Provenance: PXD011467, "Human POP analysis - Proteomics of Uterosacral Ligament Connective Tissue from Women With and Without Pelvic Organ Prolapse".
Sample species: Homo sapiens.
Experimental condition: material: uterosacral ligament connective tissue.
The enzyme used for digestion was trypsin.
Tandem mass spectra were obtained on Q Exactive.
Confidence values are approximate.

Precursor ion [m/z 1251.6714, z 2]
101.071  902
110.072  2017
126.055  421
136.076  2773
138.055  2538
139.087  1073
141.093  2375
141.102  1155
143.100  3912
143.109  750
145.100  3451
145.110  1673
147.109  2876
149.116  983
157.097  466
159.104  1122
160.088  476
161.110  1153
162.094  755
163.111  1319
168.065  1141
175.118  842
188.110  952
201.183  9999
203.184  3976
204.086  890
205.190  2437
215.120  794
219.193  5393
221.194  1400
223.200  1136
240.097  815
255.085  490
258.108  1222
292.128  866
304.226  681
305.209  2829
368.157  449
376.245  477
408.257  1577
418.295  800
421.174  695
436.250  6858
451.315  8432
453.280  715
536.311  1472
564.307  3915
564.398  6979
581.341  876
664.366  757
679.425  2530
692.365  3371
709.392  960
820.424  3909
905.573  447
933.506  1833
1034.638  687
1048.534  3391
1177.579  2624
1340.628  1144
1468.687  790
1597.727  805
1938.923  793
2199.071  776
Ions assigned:
451.315 → y1
564.398 → y2
436.250 → b1
564.307 → b2
820.424 → b4
1048.534 → b6
692.365 → b3
305.209 → cleaved tag
136.076 → imm Y
1177.579 → b7
679.425 → y3
933.506 → b5
408.257 → a1
536.311 → a2
258.108 → int QE
1340.628 → b8
101.071 → imm Q
292.128 → int YQ
240.097 → int QE-H2O
1597.727 → b10
1938.923 → b13
1468.687 → b9
664.366 → a3
1034.638 → y6
What it could be:
1) (itraq8)-MQQQLDEYQELLDIK(itraq8) | 0.99
Mods: an iTRAQ 8-plex tag on the N-terminus and an iTRAQ 8-plex tag on K15; Calculated mass: 2501.3297 Da; Mass error: -0.6 ppm; Intensity explained: 49%; Bonds covered: 13 of 14; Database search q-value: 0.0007; Source protein: Prelamin-A/C (LMNA, P02545); Residues: 352-366; Taxon: Homo sapiens; Observed mass: 2501.328 Da; Stretches of unproven order: none